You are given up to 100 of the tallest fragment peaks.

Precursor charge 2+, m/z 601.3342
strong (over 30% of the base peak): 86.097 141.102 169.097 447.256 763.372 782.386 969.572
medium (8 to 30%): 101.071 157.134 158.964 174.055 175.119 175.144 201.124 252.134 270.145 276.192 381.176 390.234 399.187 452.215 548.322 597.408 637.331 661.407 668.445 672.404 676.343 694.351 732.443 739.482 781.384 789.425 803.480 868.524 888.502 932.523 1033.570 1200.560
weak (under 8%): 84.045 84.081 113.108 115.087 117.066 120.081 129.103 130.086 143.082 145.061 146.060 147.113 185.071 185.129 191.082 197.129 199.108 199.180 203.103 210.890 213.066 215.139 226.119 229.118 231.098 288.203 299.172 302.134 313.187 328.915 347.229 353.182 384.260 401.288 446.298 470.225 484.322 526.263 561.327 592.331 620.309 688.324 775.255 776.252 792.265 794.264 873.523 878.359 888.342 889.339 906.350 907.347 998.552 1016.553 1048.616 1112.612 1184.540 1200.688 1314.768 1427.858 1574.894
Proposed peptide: [+26.0157]-AATEAAIM[+15.9949]ILR - 0.70; something else - 0.30
Ions assigned:
84.045 → imm. E-H2O
86.097 → imm. L/I
141.102 → a2
169.097 → b2
175.119 → y1
252.134 → b3-H2O
270.145 → b3
288.203 → y2
302.134 → internal ATE
381.176 → b4-H2O
384.260 → y3-NH3
399.187 → b4
401.288 → y3
452.215 → b5-H2O
470.225 → b5
484.322 → y4-CH4SO
548.322 → y4
592.331 → prec-H2O 2+
597.408 → y5-CH4SO
661.407 → y5
668.445 → y6-CH4SO
732.443 → y6
739.482 → y7-CH4SO
803.480 → y7
868.524 → y8-CH4SO
932.523 → y8
969.572 → y9-CH4SO
1016.553 → y9-NH3
1033.570 → y9

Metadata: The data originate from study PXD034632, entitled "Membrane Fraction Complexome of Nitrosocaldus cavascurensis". Species of origin: Candidatus Nitrosocaldus cavascurensis. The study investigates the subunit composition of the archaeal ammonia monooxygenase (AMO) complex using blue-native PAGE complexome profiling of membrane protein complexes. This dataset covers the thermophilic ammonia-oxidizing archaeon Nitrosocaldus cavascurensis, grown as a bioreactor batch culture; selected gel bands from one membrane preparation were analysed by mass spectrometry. Enzymatic digestion was performed using trypsin. The instrument was Q Exactive HF. Charge deconvolution was applied to those fragments whose charge was readable.